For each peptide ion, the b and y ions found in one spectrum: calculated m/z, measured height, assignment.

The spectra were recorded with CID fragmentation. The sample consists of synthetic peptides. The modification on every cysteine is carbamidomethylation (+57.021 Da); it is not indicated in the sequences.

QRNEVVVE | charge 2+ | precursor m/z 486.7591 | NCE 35
m/z = 726.39 | rel_int = 100 | id = b_6,
m/z = 413.23 | rel_int = 84 | id = b_7(2+),
m/z = 247.13 | rel_int = 53 | id = y_2,
m/z = 825.46 | rel_int = 45 | id = b_7,
m/z = 363.70 | rel_int = 31 | id = b_6(2+),
m/z = 399.21 | rel_int = 23 | id = b_3,
m/z = 627.32 | rel_int = 21 | id = b_5,
m/z = 148.06 | rel_int = 15 | id = y_1,
m/z = 346.20 | rel_int = 8 | id = y_3,
m/z = 314.16 | rel_int = 2 | id = b_5(2+),
m/z = 445.27 | rel_int = 2 | id = y_4,
m/z = 528.25 | rel_int = 2 | id = b_4

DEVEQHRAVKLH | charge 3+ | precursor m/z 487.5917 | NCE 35
m/z = 559.31 | rel_int = 100 | id = y_9(2+),
m/z = 608.85 | rel_int = 92 | id = y_10(2+),
m/z = 245.08 | rel_int = 28 | id = b_2,
m/z = 494.79 | rel_int = 23 | id = y_8(2+),
m/z = 653.35 | rel_int = 13 | id = b_11(2+),
m/z = 601.25 | rel_int = 12 | id = b_5,
m/z = 430.76 | rel_int = 11 | id = y_7(2+),
m/z = 596.81 | rel_int = 11 | id = b_10(2+),
m/z = 447.71 | rel_int = 9 | id = b_7(2+),
m/z = 156.08 | rel_int = 8 | id = y_1,
m/z = 567.36 | rel_int = 6 | id = y_5,
m/z = 344.15 | rel_int = 5 | id = b_3,
m/z = 199.13 | rel_int = 4 | id = y_3(2+),
m/z = 269.16 | rel_int = 4 | id = y_2,
m/z = 362.23 | rel_int = 4 | id = y_6(2+),
m/z = 473.19 | rel_int = 4 | id = b_4,
m/z = 532.76 | rel_int = 4 | id = b_9(2+),
m/z = 397.26 | rel_int = 3 | id = y_3,
m/z = 496.32 | rel_int = 3 | id = y_4,
m/z = 673.37 | rel_int = 2 | id = y_11(2+),
m/z = 738.31 | rel_int = 2 | id = b_6,
m/z = 723.46 | rel_int = 1 | id = y_6

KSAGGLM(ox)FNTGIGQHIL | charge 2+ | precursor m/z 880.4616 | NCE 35
m/z = 814.91 | rel_int = 100 | id = b_16(2+),
m/z = 758.37 | rel_int = 69 | id = b_15(2+),
m/z = 816.41 | rel_int = 30 | id = y_16(2+),
m/z = 737.43 | rel_int = 12 | id = y_7,
m/z = 1193.60 | rel_int = 11 | id = b_12,
m/z = 567.32 | rel_int = 10 | id = y_5,
m/z = 1378.68 | rel_int = 10 | id = b_14,
m/z = 838.48 | rel_int = 7 | id = y_8,
m/z = 1099.59 | rel_int = 6 | id = y_10,
m/z = 382.24 | rel_int = 5 | id = y_3,
m/z = 772.90 | rel_int = 5 | id = y_15(2+),
m/z = 808.40 | rel_int = 5 | id = b_8,
m/z = 952.52 | rel_int = 5 | id = y_9,
m/z = 680.41 | rel_int = 4 | id = y_6,
m/z = 1246.62 | rel_int = 4 | id = y_11,
m/z = 514.30 | rel_int = 3 | id = b_6,
m/z = 597.30 | rel_int = 3 | id = b_12(2+),
m/z = 708.87 | rel_int = 3 | id = y_13(2+),
m/z = 1023.49 | rel_int = 3 | id = b_10,
m/z = 1250.62 | rel_int = 3 | id = b_13,
m/z = 661.33 | rel_int = 2 | id = b_7,
m/z = 689.84 | rel_int = 2 | id = b_14(2+),
m/z = 922.45 | rel_int = 2 | id = b_9,
m/z = 1080.51 | rel_int = 2 | id = b_11,
m/z = 1473.75 | rel_int = 2 | id = y_14,
m/z = 550.30 | rel_int = 1 | id = y_10(2+),
m/z = 1631.82 | rel_int = 1 | id = y_16

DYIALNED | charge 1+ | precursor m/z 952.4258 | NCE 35
m/z = 819.39 | rel_int = 100 | id = b_7,
m/z = 576.30 | rel_int = 36 | id = b_5,
m/z = 561.25 | rel_int = 30 | id = y_5,
m/z = 690.35 | rel_int = 28 | id = b_6,
m/z = 463.22 | rel_int = 22 | id = b_4,
m/z = 674.34 | rel_int = 14 | id = y_6,
m/z = 392.18 | rel_int = 10 | id = b_3,
m/z = 490.21 | rel_int = 10 | id = y_4,
m/z = 837.40 | rel_int = 6 | id = y_7

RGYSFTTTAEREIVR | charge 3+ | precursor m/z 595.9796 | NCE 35
m/z = 806.41 | rel_int = 100 | id = b_14(2+),
m/z = 756.88 | rel_int = 97 | id = b_13(2+),
m/z = 815.42 | rel_int = 82 | id = y_14(2+),
m/z = 700.33 | rel_int = 76 | id = b_12(2+),
m/z = 336.71 | rel_int = 56 | id = y_5(2+),
m/z = 516.31 | rel_int = 31 | id = y_4,
m/z = 387.27 | rel_int = 27 | id = y_3,
m/z = 611.29 | rel_int = 25 | id = b_5,
m/z = 1114.52 | rel_int = 21 | id = b_10,
m/z = 712.34 | rel_int = 20 | id = b_6,
m/z = 705.37 | rel_int = 18 | id = y_12(2+),
m/z = 661.86 | rel_int = 17 | id = y_11(2+),
m/z = 786.90 | rel_int = 17 | id = y_13(2+),
m/z = 813.39 | rel_int = 17 | id = b_7,
m/z = 175.12 | rel_int = 15 | id = y_1,
m/z = 635.81 | rel_int = 15 | id = b_11(2+),
m/z = 464.23 | rel_int = 14 | id = b_4,
m/z = 487.27 | rel_int = 10 | id = y_8(2+),
m/z = 537.80 | rel_int = 10 | id = y_9(2+),
m/z = 914.44 | rel_int = 10 | id = b_8,
m/z = 985.47 | rel_int = 7 | id = b_9,
m/z = 274.19 | rel_int = 6 | id = y_2,
m/z = 356.67 | rel_int = 6 | id = b_6(2+),
m/z = 436.75 | rel_int = 6 | id = y_7(2+),
m/z = 401.23 | rel_int = 4 | id = y_6(2+),
m/z = 493.24 | rel_int = 4 | id = b_9(2+),
m/z = 557.76 | rel_int = 4 | id = b_10(2+),
m/z = 672.42 | rel_int = 4 | id = y_5,
m/z = 377.19 | rel_int = 3 | id = b_3,
m/z = 457.72 | rel_int = 3 | id = b_8(2+),
m/z = 801.46 | rel_int = 3 | id = y_6,
m/z = 588.32 | rel_int = 1 | id = y_10(2+),
m/z = 872.49 | rel_int = 1 | id = y_7

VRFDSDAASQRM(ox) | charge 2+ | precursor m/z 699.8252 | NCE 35
m/z = 720.33 | rel_int = 100 | id = b_6,
m/z = 518.27 | rel_int = 67 | id = b_4,
m/z = 679.32 | rel_int = 64 | id = y_6,
m/z = 617.30 | rel_int = 36 | id = b_11(2+),
m/z = 881.38 | rel_int = 35 | id = y_8,
m/z = 862.41 | rel_int = 11 | id = b_8,
m/z = 1143.47 | rel_int = 7 | id = y_10,
m/z = 256.18 | rel_int = 5 | id = b_2,
m/z = 791.37 | rel_int = 5 | id = b_7,
m/z = 949.44 | rel_int = 5 | id = b_9,
m/z = 1077.50 | rel_int = 5 | id = b_10,
m/z = 537.24 | rel_int = 4 | id = y_4,
m/z = 608.28 | rel_int = 4 | id = y_5,
m/z = 605.30 | rel_int = 3 | id = b_5,
m/z = 650.29 | rel_int = 3 | id = y_11(2+),
m/z = 794.35 | rel_int = 3 | id = y_7,
m/z = 996.41 | rel_int = 3 | id = y_9,
m/z = 403.25 | rel_int = 2 | id = b_3,
m/z = 441.19 | rel_int = 2 | id = y_8(2+),
m/z = 450.21 | rel_int = 1 | id = y_3,
m/z = 539.25 | rel_int = 1 | id = b_10(2+)

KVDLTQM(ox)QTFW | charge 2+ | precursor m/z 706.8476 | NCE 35
m/z = 1208.60 | rel_int = 100 | id = b_10,
m/z = 604.80 | rel_int = 70 | id = b_10(2+),
m/z = 1061.53 | rel_int = 64 | id = b_9,
m/z = 352.17 | rel_int = 32 | id = y_2,
m/z = 957.41 | rel_int = 29 | id = y_7,
m/z = 456.28 | rel_int = 25 | id = b_4,
m/z = 685.39 | rel_int = 25 | id = b_6,
m/z = 557.33 | rel_int = 24 | id = b_5,
m/z = 960.48 | rel_int = 23 | id = b_8,
m/z = 856.37 | rel_int = 18 | id = y_6,
m/z = 728.31 | rel_int = 17 | id = y_5,
m/z = 832.42 | rel_int = 14 | id = b_7,
m/z = 531.27 | rel_int = 13 | id = b_9(2+),
m/z = 581.27 | rel_int = 13 | id = y_4,
m/z = 205.10 | rel_int = 9 | id = y_1,
m/z = 453.21 | rel_int = 7 | id = y_3,
m/z = 1070.50 | rel_int = 7 | id = y_8,
m/z = 1185.52 | rel_int = 7 | id = y_9,
m/z = 343.20 | rel_int = 6 | id = b_3,
m/z = 228.17 | rel_int = 1 | id = b_2

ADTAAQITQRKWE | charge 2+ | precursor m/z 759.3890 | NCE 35
m/z = 685.86 | rel_int = 100 | id = b_12(2+),
m/z = 847.44 | rel_int = 43 | id = y_6,
m/z = 671.34 | rel_int = 39 | id = b_7,
m/z = 1184.64 | rel_int = 28 | id = b_11,
m/z = 960.53 | rel_int = 25 | id = y_7,
m/z = 1088.58 | rel_int = 17 | id = y_8,
m/z = 618.34 | rel_int = 13 | id = y_4,
m/z = 558.25 | rel_int = 12 | id = b_6,
m/z = 1056.54 | rel_int = 12 | id = b_10,
m/z = 334.14 | rel_int = 8 | id = y_2,
m/z = 430.19 | rel_int = 8 | id = b_5,
m/z = 723.87 | rel_int = 8 | id = y_12(2+),
m/z = 359.16 | rel_int = 6 | id = b_4,
m/z = 462.23 | rel_int = 6 | id = y_3,
m/z = 592.82 | rel_int = 6 | id = b_11(2+),
m/z = 1159.62 | rel_int = 6 | id = y_9,
m/z = 544.80 | rel_int = 5 | id = y_8(2+),
m/z = 746.39 | rel_int = 5 | id = y_5,
m/z = 528.78 | rel_int = 3 | id = b_10(2+),
m/z = 580.31 | rel_int = 3 | id = y_9(2+),
m/z = 666.36 | rel_int = 3 | id = y_11(2+),
m/z = 900.44 | rel_int = 3 | id = b_9,
m/z = 288.12 | rel_int = 2 | id = b_3,
m/z = 480.77 | rel_int = 2 | id = y_7(2+),
m/z = 772.38 | rel_int = 2 | id = b_8

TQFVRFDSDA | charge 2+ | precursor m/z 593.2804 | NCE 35
m/z = 956.45 | rel_int = 100 | id = y_8,
m/z = 548.76 | rel_int = 55 | id = b_9(2+),
m/z = 230.11 | rel_int = 32 | id = b_2,
m/z = 809.38 | rel_int = 22 | id = y_7,
m/z = 710.31 | rel_int = 20 | id = y_6,
m/z = 894.45 | rel_int = 16 | id = b_7,
m/z = 632.35 | rel_int = 15 | id = b_5,
m/z = 377.18 | rel_int = 13 | id = b_3,
m/z = 554.21 | rel_int = 13 | id = y_5,
m/z = 981.48 | rel_int = 10 | id = b_8,
m/z = 476.25 | rel_int = 9 | id = b_4,
m/z = 491.24 | rel_int = 7 | id = b_8(2+),
m/z = 779.42 | rel_int = 7 | id = b_6,
m/z = 447.73 | rel_int = 6 | id = b_7(2+),
m/z = 542.76 | rel_int = 5 | id = y_9(2+),
m/z = 292.11 | rel_int = 4 | id = y_3,
m/z = 205.08 | rel_int = 3 | id = y_2,
m/z = 407.14 | rel_int = 3 | id = y_4,
m/z = 478.73 | rel_int = 3 | id = y_8(2+),
m/z = 355.66 | rel_int = 1 | id = y_6(2+),
m/z = 1096.51 | rel_int = 1 | id = b_9

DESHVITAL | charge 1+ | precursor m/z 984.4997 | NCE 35
m/z = 853.41 | rel_int = 100 | id = b_8,
m/z = 568.24 | rel_int = 91 | id = b_5,
m/z = 681.32 | rel_int = 88 | id = b_6,
m/z = 782.37 | rel_int = 46 | id = b_7,
m/z = 469.17 | rel_int = 22 | id = b_4,
m/z = 653.40 | rel_int = 12 | id = y_6,
m/z = 740.43 | rel_int = 12 | id = y_7,
m/z = 869.47 | rel_int = 2 | id = y_8

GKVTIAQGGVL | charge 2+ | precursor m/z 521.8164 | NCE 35
m/z = 499.32 | rel_int = 100 | id = b_5,
m/z = 544.31 | rel_int = 78 | id = y_6,
m/z = 911.53 | rel_int = 73 | id = b_10,
m/z = 698.42 | rel_int = 51 | id = b_7,
m/z = 456.27 | rel_int = 47 | id = b_10(2+),
m/z = 473.27 | rel_int = 39 | id = y_5,
m/z = 570.36 | rel_int = 32 | id = b_6,
m/z = 657.39 | rel_int = 25 | id = y_7,
m/z = 386.24 | rel_int = 21 | id = b_4,
m/z = 345.21 | rel_int = 17 | id = y_4,
m/z = 812.46 | rel_int = 14 | id = b_9,
m/z = 857.51 | rel_int = 13 | id = y_9,
m/z = 758.44 | rel_int = 12 | id = y_8,
m/z = 186.12 | rel_int = 9 | id = b_2,
m/z = 285.19 | rel_int = 7 | id = b_3,
m/z = 406.73 | rel_int = 6 | id = b_9(2+),
m/z = 755.44 | rel_int = 6 | id = b_8,
m/z = 231.17 | rel_int = 5 | id = y_2,
m/z = 493.31 | rel_int = 4 | id = y_10(2+),
m/z = 288.19 | rel_int = 1 | id = y_3